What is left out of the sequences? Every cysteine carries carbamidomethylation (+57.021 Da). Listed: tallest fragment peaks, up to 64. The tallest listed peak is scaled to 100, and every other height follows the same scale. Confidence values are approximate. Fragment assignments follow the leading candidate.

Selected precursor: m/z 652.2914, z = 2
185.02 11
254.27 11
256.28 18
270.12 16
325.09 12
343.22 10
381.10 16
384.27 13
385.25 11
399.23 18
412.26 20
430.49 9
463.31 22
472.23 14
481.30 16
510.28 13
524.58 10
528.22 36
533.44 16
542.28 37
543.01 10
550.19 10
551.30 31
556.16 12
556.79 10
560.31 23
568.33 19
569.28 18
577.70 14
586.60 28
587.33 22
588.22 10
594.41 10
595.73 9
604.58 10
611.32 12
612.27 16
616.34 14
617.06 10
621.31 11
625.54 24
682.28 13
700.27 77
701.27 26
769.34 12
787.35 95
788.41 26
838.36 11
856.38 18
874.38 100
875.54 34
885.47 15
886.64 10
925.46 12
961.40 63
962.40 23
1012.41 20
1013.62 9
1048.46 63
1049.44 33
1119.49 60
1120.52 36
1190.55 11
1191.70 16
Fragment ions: y8 = 874.38, y7 = 787.35, y6 = 700.27, y10 = 1048.46, y9 = 961.40, y11 = 1119.49, y4 = 528.22, y11 isotope = 1120.52, y8 isotope = 875.54, y10 isotope = 1049.44, y11-18^2 = 551.30, y7 isotope = 788.41, y6 isotope = 701.27, y11^2 = 560.31, y9 isotope = 962.40, b5-18 = 412.26, b3 = 256.28, y8-18 = 856.38, y3 = 399.23, y2 = 270.12, y9^2 = 481.30, y5-17 = 612.27, y6-18 = 682.28, y7-18 = 769.34, y12 = 1190.55, b2 = 185.02, b4 = 343.22, y12^2 = 595.73
Best candidate: IAASSSSATEENH
Confidence: 99%
Formula: C51H82N16O24 | Backbone bonds with an ion: 10 of 12 | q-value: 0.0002 | Protein match: Probable choline-phosphate cytidylyltransferase (SPCC1827.02c, O74975) | Observed mass: 1302.568 Da | Residues the ladder does not order: A8-T9, N12-H13

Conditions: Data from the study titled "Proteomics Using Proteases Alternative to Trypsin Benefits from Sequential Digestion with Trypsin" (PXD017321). Species sampled: Schizosaccharomyces pombe OY26. Sample conditions: strain: oy26; material: whole cell lysate; extract: in-gel digest with GluC. Enzymatic digestion was performed using Glu-C. The peptide ions were fragmented by CID; the mass spectrometer was LTQ Orbitrap Elite. Fragment tolerance: 0.5 m/z.